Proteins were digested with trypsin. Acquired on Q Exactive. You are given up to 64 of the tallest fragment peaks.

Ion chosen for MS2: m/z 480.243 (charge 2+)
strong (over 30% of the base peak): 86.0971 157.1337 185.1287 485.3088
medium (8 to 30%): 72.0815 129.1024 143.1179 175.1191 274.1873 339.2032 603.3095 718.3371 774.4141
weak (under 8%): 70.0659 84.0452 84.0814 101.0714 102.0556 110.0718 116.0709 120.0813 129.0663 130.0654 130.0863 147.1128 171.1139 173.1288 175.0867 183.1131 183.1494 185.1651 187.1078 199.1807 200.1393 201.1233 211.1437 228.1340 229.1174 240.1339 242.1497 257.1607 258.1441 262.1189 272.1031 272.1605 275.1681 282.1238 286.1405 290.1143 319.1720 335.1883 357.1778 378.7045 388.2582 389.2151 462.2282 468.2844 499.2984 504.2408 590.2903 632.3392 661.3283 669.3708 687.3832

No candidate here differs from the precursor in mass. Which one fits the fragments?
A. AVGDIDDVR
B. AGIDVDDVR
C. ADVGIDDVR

B = AGIDVDDVR.

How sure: almost certain, 99%
What each peak is:
* 175.1191 = y(1)
* 274.1873 = y(2)
* 389.2151 = y(3)
* 504.2408 = y(4)
* 603.3095 = y(5)
* 718.3371 = y(6)
* 129.0663 = b(2)
* 242.1497 = b(3)
* 357.1778 = b(4)
* 257.1607 = y(2)-NH3
* 101.0714 = a(2)
* 286.1405 = internal-GID
* 72.0815 = immonium V
* 86.0971 = immonium L/I
Looks chimeric with: AILAGVDGSR (2+), giving b(2) 185.1287, y(3) 319.1720, y(6) 590.2903, y(7) 661.3283, y(8) 774.4141